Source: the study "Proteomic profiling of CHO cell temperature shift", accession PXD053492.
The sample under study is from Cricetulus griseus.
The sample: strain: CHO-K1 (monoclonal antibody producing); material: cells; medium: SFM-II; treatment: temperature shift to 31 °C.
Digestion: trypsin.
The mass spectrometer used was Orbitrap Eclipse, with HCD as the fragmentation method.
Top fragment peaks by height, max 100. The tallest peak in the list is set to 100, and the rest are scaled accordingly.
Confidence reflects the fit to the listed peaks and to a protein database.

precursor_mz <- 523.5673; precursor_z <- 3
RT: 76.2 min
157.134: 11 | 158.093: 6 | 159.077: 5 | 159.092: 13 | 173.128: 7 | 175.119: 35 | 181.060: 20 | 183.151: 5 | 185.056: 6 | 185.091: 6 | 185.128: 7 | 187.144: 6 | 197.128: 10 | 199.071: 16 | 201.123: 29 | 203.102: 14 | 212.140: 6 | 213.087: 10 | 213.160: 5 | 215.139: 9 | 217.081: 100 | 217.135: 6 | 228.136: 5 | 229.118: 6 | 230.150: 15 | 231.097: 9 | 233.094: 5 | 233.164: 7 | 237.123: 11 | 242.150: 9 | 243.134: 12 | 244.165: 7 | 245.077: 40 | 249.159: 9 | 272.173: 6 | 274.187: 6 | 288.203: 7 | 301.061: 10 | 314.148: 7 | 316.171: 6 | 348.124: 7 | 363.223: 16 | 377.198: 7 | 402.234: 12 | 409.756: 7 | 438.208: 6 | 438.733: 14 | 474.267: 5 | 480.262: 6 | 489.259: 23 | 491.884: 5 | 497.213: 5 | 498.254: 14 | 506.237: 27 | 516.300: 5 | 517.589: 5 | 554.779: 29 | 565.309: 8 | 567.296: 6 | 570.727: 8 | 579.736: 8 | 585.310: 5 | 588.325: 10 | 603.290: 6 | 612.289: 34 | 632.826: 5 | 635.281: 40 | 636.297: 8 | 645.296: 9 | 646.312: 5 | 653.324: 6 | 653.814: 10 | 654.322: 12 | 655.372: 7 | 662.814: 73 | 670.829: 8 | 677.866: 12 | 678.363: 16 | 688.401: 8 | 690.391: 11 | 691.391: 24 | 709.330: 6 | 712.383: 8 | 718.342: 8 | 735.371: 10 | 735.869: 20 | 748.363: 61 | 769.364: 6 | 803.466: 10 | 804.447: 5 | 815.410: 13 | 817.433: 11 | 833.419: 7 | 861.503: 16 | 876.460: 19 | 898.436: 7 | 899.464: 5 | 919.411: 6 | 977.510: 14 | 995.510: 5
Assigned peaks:
- 175.119: y1
- 635.281: y4
- 748.363: y5
- 876.460: y6
- 438.733: y6²⁺
- 977.510: y7
- 489.259: y7²⁺
- 554.779: y8²⁺
- 612.289: y9²⁺
- 217.081: b2
- 158.093: y1-NH3
- 603.290: y9-H2O²⁺
- 199.071: b2-H2O
- 348.124: internal DMT
Suggested sequence: SEEDMTKLC[+57.0215]YHR
Assignment confidence: 99%
Other candidates: n/a
Formula: C64H101N19O23S2; Monoisotopic mass: 1567.6759 Da; Precursor mass error: +2.6 ppm; Intensity explained: 32%; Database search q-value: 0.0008; Specificity: one end was not made by the enzyme; Residues whose order the peaks leave open: S1-E2, C9-H11